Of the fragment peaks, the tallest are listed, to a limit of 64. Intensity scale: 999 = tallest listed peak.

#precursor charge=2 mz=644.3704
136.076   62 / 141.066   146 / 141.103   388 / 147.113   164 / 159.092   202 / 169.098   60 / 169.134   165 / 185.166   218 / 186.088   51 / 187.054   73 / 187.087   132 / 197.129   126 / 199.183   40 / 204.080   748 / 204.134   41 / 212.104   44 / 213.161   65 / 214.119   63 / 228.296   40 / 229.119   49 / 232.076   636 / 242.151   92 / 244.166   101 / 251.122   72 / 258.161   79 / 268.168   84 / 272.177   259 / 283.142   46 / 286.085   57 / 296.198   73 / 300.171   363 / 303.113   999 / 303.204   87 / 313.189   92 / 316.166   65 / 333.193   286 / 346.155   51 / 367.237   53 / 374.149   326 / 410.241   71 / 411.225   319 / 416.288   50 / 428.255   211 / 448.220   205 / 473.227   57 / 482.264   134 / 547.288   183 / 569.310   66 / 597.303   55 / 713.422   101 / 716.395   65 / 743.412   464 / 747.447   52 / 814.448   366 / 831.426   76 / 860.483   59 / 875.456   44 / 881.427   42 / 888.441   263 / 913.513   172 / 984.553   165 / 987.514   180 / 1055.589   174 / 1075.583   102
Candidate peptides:
#1 IVNTFSVVPSPK (98%)
Precursor mass error: +2.2 ppm
Explained intensity: 19%
Bonds covered: 6 of 11
Precursor neutral mass: 1286.726 Da
Stretches of unproven order: I1-V2, N3-T4, S6-V8, P9-S10
Peak identities: y1 147.113; y2 244.166; y7 713.422; y10 1075.583; b2 213.161; b4 428.255; b8 860.483; y3-H2O 313.189; b4-H2O 410.241; b4-NH3 411.225; b7-H2O 743.412; a2 185.166
Probably mixed in: C[Carbamidomethyl]AAAVAPVVDWK (2+), giving b2 232.076; b3 303.113; y2 333.193; b4 374.149; y3 448.220; y4 547.288; y7 814.448; y8 913.513; y9 984.553; y10 1055.589

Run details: Organism(s): Bombyx mori. Conditions of this sample: material: whole animal; time: pupa, day 3 post-pupation; stage: pupa. Proteolysis: trypsin. Instrument and fragmentation method: Orbitrap Exploris 480, HCD.